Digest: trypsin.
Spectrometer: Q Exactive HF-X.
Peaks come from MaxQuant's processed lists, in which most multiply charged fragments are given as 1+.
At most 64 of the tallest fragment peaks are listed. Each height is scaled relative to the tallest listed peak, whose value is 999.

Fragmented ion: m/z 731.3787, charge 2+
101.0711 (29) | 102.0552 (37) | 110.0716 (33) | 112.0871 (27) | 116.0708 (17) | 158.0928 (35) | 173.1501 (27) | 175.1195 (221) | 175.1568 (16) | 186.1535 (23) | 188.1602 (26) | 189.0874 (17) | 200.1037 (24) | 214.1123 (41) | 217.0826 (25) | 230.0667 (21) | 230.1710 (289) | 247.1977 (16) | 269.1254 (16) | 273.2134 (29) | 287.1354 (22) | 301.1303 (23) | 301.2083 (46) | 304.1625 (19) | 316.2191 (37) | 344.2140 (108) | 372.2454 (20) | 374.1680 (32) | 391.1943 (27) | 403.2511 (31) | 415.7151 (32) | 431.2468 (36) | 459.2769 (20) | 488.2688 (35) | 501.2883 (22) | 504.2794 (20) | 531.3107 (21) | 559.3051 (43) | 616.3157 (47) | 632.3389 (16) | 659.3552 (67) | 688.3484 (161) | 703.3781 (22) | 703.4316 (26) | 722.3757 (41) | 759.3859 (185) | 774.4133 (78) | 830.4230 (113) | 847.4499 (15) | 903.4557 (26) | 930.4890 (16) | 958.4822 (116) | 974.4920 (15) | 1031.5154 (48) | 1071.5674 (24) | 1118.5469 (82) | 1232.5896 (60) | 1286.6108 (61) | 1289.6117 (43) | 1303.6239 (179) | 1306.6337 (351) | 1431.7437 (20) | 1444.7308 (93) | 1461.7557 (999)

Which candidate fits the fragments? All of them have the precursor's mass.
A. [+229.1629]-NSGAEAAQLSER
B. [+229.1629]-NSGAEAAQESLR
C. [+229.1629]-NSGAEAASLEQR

[+229.1629]-NSGAEAAQLSER, listed as A.

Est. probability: 0.99
Matched peaks: 101.0711 is imm(Q), 102.0552 is imm(E), 112.0871 is imm(R-NH3), 158.0928 is y1-NH3, 175.1195 is y1, 230.1710 is tag ion, 287.1354 is y2-NH3, 304.1625 is y2, 316.2191 is a1, 344.2140 is b1, 374.1680 is y3-NH3, 391.1943 is y3, 403.2511 is a2, 431.2468 is b2, 488.2688 is b3, 504.2794 is y4, 531.3107 is a4, 559.3051 is b4, 632.3389 is y5, 688.3484 is b5, 703.3781 is y6, 722.3757 is precursor-H2O++, 759.3859 is b6, 774.4133 is y7, 830.4230 is b7, 903.4557 is y8, 930.4890 is a8, 958.4822 is b8, 974.4920 is y9, 1031.5154 is y10, 1071.5674 is b9, 1118.5469 is y11, 1461.7557 is precursor